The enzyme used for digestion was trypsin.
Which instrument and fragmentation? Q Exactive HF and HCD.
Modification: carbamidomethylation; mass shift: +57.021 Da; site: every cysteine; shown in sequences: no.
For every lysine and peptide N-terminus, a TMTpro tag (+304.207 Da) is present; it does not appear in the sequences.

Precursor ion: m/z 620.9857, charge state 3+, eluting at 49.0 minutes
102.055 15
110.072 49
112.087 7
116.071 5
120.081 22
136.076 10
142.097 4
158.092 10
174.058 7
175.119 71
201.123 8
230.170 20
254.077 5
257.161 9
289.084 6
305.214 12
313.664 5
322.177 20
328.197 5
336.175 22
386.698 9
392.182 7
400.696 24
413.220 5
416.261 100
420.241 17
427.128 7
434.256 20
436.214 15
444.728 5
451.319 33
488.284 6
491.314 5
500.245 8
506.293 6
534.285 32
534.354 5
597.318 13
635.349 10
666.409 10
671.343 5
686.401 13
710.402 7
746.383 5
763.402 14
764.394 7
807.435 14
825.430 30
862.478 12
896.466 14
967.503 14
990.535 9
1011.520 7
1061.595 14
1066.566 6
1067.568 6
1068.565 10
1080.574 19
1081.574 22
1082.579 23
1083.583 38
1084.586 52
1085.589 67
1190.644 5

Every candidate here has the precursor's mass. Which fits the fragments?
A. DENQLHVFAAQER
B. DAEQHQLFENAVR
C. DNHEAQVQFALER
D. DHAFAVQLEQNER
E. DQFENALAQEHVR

DNHEAQVQFALER, labeled C. How many b and y ions does each candidate match? 2 for A, 2 for B, 13 for C, 2 for D and 2 for E.

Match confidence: high, 90%
Fragment annotation:
mz,ion
102.055,imm. E
110.072,imm. H
112.087,imm. R-NH3
120.081,imm. F
158.092,y1-NH3
175.119,y1
305.214,intact tag
336.175,b3 2+
392.182,b4-NH3 2+
400.696,b4 2+
420.241,b1
436.214,b5 2+
488.284,y4
500.245,b6 2+
506.293,a2
534.285,b2
635.349,y5
671.343,b3
746.383,y6-NH3
763.402,y6
862.478,y7
990.535,y8
Probably co-isolated: EYIDAAVR [z=2] - y4 416.261, b2 597.318, b3 710.402, y7 807.435, b4 825.430, b5 896.466, b6 967.503, b7 1066.566